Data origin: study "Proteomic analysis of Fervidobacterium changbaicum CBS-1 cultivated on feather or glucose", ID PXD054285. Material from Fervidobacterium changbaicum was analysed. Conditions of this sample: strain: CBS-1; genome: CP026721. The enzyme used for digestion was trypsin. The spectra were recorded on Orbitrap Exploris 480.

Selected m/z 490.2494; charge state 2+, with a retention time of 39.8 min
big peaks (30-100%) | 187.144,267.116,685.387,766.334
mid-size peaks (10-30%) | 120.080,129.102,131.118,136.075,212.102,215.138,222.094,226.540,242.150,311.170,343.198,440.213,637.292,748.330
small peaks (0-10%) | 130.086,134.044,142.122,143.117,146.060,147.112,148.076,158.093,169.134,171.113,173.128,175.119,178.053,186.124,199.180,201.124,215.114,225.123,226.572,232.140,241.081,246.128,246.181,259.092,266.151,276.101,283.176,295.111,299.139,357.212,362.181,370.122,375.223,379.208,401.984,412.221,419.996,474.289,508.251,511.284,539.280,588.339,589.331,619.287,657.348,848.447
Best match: MYPNVEVK [near certain, 99%]
Mods: none | Mass error: -0.2 ppm | Bond coverage: 7 of 7 | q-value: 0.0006 | Source protein: ABC transporter substrate-binding protein (CBS1_05560, A0ABX5QRY7) | Taxon: Fervidobacterium changbaicum | Order not fixed by the main ion series: none
Annotation:
129.10	y1-H2O
130.09	y1-NH3
136.08	imm Y
147.11	y1
246.18	y2
267.12	a2
295.11	b2
311.17	internal PNV
343.20	y6^2+
357.21	y3-H2O
375.22	y3
440.21	internal PNVE
474.29	y4
539.28	internal PNVEV
588.34	y5
685.39	y6
848.45	y7